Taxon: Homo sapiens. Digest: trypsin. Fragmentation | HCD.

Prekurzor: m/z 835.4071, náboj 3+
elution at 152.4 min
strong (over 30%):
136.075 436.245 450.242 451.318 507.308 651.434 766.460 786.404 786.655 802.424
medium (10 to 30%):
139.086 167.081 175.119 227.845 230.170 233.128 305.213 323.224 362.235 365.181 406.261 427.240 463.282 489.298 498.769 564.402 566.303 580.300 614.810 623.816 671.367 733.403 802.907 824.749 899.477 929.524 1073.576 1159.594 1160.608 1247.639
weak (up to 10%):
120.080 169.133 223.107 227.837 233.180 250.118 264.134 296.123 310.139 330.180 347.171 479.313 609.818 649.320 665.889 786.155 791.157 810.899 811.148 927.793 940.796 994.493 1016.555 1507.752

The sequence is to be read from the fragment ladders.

The precursor, m/z 835.4071 with charge state 3+, has neutral mass 2503.199 Da.

Reading from the C-terminal end, the y series starts at water plus a proton (19.018):
y1 451.318: +432.300 = K(+304.21)
y2 564.402: +113.084 = L/I
y3 651.434: +87.032 = S
y4 766.460: +115.026 = D
y5 929.524: +163.064 = Y
y6 1016.555: +87.031 = S
y7 1073.576: +57.021 = G
y8 1160.608: +87.032 = S
y9 1247.639: +87.031 = S
y11 1507.752: +260.113 = a gap that could be L/I + M(+15.99), or P + Y
From the last y ion to the whole peptide (MH+): 996.45 = a gap (residues unknown)

b ions: N-terminus first, starting mass one proton (1.007):
b1 406.261: +405.254 = T with the terminal +304.21
b2 507.308: +101.047 = T
b4 733.403: +226.095 = a gap that could be E + P

Across the two ladders, b 733.403 to the complement of y 1507.752: 264.06 = a gap (residues unknown)

Sequence with mass gaps: (tmtpro)-TT[gap 226.095][gap 264.06][gap 260.113]SSGSYDSLK(tmtpro). Mass does not tell L from I, so L stands for either.

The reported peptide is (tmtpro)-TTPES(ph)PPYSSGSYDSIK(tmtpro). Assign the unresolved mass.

The gap of 226.095 is PE, calculated 226.095.
The gap of 264.06 is S(ph)P, calculated 264.051.
The gap of 260.113 is PY, calculated 260.116.
Total: 2503.202 Da calculated, 2503.199 Da from the precursor.

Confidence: 0.99
Ions assigned: 451.318 y1; 507.308 b2; 802.424 b5-98; 651.434 y3; 766.460 y4; 136.075 Y immonium; 564.402 y2; 406.261 b1; 899.477 b6-98; 929.524 y5; 489.298 b2-18; 733.403 b4; 1073.576 y7; 1160.608 y8; 305.213 whole tag; 1247.639 y9; 802.907 y12^2; 1159.594 b8-98; 1016.555 y6; 479.313 a2; 1507.752 y11